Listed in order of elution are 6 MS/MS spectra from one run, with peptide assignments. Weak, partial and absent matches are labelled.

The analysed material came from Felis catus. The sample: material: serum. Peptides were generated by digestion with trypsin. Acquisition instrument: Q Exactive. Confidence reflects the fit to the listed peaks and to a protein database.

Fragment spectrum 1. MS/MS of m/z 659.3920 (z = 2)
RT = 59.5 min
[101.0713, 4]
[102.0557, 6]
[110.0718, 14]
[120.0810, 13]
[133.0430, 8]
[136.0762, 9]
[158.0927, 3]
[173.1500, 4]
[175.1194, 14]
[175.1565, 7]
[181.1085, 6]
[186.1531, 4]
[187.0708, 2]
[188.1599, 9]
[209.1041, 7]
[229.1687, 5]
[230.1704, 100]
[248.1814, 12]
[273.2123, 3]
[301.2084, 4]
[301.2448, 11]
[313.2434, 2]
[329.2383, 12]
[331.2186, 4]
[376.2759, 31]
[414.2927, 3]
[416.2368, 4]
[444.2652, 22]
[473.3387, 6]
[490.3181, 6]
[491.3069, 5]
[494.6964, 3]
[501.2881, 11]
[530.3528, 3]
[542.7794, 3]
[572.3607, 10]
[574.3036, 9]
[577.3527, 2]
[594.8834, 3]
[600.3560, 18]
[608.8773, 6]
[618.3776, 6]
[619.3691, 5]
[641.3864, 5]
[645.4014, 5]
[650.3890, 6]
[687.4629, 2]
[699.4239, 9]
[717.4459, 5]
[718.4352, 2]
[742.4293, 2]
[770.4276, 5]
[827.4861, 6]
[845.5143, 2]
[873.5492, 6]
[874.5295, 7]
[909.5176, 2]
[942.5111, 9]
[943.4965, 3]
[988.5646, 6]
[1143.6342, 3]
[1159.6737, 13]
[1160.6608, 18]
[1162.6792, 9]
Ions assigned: imm(Q) (101.0713); tag ion (230.1704); a1 (301.2448); b1 (329.2383); y1 (376.2759); b2 (444.2652); y2 (491.3069); b3 (501.2881); a4 (572.3607); b4 (600.3560); y3 (619.3691); p-H2O 2+ (650.3890); b5 (699.4239); y4 (718.4352); b6 (827.4861); y6 (874.5295); b7 (942.5111)
ID: [+229.1629]-VDGVVQN[+0.9840]K[+229.1629]
Confidence: 90%
Next best: [+229.1629]-VDGVVQNK[+229.1629] picked at isotope +1, probability 10%
The extra dalton could be deamidation or an isotope peak.
Calculated monoisotopic mass: 1316.7706 Da
Cleavages seen: 7 of 7

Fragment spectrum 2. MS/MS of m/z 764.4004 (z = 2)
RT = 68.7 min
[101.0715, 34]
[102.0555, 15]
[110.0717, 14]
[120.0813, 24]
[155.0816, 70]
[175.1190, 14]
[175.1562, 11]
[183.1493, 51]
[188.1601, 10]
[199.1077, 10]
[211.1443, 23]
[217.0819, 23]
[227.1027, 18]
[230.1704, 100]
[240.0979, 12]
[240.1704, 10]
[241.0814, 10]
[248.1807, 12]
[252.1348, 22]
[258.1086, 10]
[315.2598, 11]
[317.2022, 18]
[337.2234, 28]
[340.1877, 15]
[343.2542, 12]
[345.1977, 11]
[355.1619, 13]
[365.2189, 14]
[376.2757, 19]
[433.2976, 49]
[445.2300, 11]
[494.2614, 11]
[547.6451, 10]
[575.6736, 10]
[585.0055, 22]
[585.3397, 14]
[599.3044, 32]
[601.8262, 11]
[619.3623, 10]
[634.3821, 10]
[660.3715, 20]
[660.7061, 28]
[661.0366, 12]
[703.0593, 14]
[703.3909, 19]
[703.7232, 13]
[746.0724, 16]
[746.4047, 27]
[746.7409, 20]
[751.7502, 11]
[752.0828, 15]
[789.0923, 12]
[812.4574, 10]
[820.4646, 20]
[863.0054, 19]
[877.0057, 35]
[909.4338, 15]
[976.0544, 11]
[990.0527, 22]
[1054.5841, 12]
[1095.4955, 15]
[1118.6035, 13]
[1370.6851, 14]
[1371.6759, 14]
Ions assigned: imm(F) (120.0813); tag ion (230.1704); b1 (317.2022); y1 (376.2757); y2 (433.2976); y4 (619.3623); b4 (634.3821); b6 (909.4338); b8 (1095.4955)
ID: [+229.1629]-SLGFC[+57.0215]DAN[+0.9840]GK[+229.1629]
Confidence: 70%
Next best: another sequence or form, probability 30%

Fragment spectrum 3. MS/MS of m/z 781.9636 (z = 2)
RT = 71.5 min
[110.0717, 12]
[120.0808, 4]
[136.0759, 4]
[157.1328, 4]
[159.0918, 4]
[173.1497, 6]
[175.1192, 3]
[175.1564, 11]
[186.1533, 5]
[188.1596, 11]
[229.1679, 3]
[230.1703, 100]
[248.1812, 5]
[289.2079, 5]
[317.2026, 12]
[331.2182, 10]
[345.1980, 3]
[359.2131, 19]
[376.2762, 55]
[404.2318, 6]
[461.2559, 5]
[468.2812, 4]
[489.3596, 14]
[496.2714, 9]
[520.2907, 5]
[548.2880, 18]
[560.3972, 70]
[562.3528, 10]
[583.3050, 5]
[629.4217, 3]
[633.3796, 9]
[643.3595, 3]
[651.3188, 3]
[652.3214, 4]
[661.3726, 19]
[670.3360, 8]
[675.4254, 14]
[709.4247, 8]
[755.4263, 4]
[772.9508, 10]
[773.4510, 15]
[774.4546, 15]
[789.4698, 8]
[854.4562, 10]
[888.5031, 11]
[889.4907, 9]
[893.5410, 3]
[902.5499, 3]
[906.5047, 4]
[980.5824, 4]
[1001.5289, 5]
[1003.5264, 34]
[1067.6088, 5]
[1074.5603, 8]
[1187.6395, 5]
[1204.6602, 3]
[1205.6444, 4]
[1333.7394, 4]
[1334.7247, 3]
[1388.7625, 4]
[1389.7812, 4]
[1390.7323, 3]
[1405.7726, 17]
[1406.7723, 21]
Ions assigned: tag ion (230.1703); a1 (289.2079); b1 (317.2026); y1 (376.2762); b2 (404.2318); b3 (461.2559); y2 (489.3596); a4 (520.2907); b4 (548.2880); y3 (560.3972); a5 (633.3796); b5-H2O (643.3595); b5 (661.3726); y4 (675.4254); p-H2O 2+ (772.9508); p-NH3 2+ (773.4510); b6 (774.4546); y5 (789.4698); b7 (888.5031); y6 (902.5499); b8 (1003.5264); b9 (1074.5603); b10 (1187.6395)
ID: [+229.1629]-SSGSLLNN[+0.9840]AIK[+229.1629]
Confidence: 99%
Next best: none found
Calculated monoisotopic mass: 1561.9081 Da
Cleavages seen: 10 of 10

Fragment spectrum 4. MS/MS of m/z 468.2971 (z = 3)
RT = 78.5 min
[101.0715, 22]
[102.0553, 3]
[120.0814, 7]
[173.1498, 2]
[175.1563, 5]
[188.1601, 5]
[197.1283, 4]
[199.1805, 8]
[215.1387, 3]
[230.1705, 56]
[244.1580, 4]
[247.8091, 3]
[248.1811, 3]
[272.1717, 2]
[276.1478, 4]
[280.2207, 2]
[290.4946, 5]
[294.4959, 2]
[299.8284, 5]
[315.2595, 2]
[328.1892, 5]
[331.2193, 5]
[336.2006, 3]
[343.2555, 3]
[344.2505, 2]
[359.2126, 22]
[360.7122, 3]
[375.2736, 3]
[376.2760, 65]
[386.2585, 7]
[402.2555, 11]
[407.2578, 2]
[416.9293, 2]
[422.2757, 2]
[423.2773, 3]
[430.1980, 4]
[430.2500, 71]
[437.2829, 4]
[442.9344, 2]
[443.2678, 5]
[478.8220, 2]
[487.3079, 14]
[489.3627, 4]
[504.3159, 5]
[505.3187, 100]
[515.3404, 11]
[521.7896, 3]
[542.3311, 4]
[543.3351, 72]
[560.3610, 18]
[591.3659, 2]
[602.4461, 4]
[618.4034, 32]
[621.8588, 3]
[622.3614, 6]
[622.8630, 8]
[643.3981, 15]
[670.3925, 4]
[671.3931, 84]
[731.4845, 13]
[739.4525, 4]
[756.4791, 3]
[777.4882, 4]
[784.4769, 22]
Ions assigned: imm(E) (102.0553); tag ion (230.1705); y2-H2O 2+ (244.1580); y1 (376.2760); y2-H2O (487.3079); y2 (505.3187); y3 (618.4034); a5 (643.3981); b5 (671.3931); y4 (731.4845); a6 (756.4791); b6 (784.4769)
ID: [+229.1629]-GAEALLLEK[+229.1629] picked at isotope +1
Confidence: 70%
Next best: [+229.1629]-EQLAIELK[+229.1629] picked at isotope +1, probability 25%
The fragments do not clearly separate these candidates.

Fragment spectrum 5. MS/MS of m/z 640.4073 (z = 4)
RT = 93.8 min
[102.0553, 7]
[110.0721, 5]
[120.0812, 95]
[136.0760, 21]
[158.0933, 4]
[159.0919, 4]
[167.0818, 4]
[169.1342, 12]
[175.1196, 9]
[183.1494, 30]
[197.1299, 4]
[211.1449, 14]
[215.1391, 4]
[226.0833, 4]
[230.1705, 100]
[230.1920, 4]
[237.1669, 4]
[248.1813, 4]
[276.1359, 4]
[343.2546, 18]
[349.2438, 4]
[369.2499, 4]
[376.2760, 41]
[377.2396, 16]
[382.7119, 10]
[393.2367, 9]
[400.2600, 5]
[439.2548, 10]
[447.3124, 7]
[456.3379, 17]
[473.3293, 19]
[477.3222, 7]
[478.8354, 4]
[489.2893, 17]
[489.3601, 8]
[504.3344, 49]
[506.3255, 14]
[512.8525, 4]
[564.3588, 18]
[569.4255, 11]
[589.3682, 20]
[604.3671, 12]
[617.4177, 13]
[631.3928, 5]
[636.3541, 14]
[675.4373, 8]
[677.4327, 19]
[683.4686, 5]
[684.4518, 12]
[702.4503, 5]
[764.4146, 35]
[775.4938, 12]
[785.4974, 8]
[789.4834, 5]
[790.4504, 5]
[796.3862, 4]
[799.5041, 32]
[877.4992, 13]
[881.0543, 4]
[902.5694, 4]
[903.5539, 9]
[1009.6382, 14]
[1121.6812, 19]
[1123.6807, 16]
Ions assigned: y1-NH3 (158.0933); y1 (175.1196); tag ion (230.1705); b1 (343.2546); y7 2+ (400.2600); b2 (456.3379); b3 (569.4255); y5 (589.3682); b8 2+ (677.4327); b4 (684.4518); y6 (702.4503); b10 2+ (775.4938); b5 (785.4974); y7 (799.5041); y9 (1009.6382)
ID: [+229.1629]-LIIN[+0.9840]TPNK[+229.1629]PVPLPITVITR
Confidence: 95%
Next best: none found
Calculated monoisotopic mass: 2557.5977 Da
Cleavages seen: 11 of 18

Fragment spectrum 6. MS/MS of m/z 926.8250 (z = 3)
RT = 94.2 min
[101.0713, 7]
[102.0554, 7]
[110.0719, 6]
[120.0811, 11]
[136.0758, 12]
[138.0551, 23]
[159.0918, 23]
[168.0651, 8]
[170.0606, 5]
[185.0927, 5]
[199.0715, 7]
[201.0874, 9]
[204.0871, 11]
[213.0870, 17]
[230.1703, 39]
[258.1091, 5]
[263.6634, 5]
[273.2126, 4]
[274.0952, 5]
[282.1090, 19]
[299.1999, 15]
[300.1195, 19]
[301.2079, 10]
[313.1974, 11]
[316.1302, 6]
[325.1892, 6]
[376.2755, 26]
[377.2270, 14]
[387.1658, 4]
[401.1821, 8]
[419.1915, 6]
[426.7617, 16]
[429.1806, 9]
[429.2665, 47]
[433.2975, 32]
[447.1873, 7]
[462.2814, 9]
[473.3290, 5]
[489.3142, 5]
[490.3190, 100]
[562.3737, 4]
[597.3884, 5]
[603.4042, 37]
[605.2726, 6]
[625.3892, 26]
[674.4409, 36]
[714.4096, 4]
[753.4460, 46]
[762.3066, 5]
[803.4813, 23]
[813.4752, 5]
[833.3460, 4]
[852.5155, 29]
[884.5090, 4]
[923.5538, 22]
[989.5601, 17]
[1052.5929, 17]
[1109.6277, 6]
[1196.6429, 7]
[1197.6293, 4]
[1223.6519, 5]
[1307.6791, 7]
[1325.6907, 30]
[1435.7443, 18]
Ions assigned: imm(Q) (101.0713); imm(Y) (136.0758); imm(W) (159.0918); tag ion (230.1703); y1 (376.2755); y3 (562.3737); b4 (714.4096); b5 (813.4752); b8-H2O (1052.5929); b11 (1435.7443)
ID: [+229.1629]-GLQWVSGISYDGTNTGYADSVK[+229.1629] picked at isotope +2
Confidence: 25%
Next best: another sequence or form, probability 75%